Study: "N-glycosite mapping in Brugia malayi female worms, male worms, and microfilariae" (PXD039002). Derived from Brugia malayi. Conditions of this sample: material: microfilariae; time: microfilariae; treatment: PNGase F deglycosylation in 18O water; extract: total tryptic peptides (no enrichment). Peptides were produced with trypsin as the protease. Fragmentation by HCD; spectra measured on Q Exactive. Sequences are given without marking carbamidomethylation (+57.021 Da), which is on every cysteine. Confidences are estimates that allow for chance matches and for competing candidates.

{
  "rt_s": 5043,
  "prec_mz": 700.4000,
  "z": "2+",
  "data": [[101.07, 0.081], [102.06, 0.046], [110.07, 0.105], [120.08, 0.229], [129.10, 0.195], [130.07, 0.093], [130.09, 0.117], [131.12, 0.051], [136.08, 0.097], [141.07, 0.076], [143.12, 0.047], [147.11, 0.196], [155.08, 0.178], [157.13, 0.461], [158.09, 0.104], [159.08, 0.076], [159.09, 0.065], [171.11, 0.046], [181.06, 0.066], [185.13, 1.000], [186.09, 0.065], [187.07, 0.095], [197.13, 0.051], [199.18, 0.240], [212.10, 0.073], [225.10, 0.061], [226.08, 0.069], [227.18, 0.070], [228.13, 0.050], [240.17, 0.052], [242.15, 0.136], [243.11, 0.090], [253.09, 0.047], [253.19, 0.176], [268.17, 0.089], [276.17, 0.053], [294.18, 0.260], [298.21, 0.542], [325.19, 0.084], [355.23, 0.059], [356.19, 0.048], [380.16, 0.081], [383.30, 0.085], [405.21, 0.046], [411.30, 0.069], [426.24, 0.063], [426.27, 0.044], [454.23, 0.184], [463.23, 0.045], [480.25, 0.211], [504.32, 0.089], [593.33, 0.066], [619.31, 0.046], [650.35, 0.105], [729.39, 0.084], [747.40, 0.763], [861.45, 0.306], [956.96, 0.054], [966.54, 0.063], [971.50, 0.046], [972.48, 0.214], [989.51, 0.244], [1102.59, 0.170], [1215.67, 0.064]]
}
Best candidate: IALIQNPGLGEFK
Reliability: high
Formula: C65H106N16O18; Calculated mass: 1398.7871 Da; Mass error: -1.2 ppm; Cleavages seen: 10 of 12; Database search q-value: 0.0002; Taxon: Brugia malayi; Precursor neutral mass: 1398.785 Da; Order not fixed by the main ion series: I1-A2, G10-E11
What each peak is: imm Q (101.07); imm E (102.06); imm F (120.08); y1-H2O+ (129.10); y1-NH3+ (130.09); int GL-CO (143.12); y1+ (147.11); int PG (155.08); a2+ (157.13); int GE-CO (159.08); int GL (171.11); b2+ (185.13); int GE (187.07); int LI-CO (199.18); int NP (212.10); int LI (227.18); int GLG (228.13); int IQ (242.15); int QN (243.11); int PGL (268.17); y2-H2O+ (276.17); y2+ (294.18); b3+ (298.21); int PGLG (325.19); int LIQ (355.23); int IQN (356.19); a4+ (383.30); y3-H2O+ (405.21); b4+ (411.30); int PGLGE (454.23); y4+ (480.25); y5+ (593.33); y6+ (650.35); y7-H2O+ (729.39); y7+ (747.40); y8+ (861.45); y9-H2O+ (971.50); y9-NH3+ (972.48); y9+ (989.51); y10+ (1102.59); y11+ (1215.67)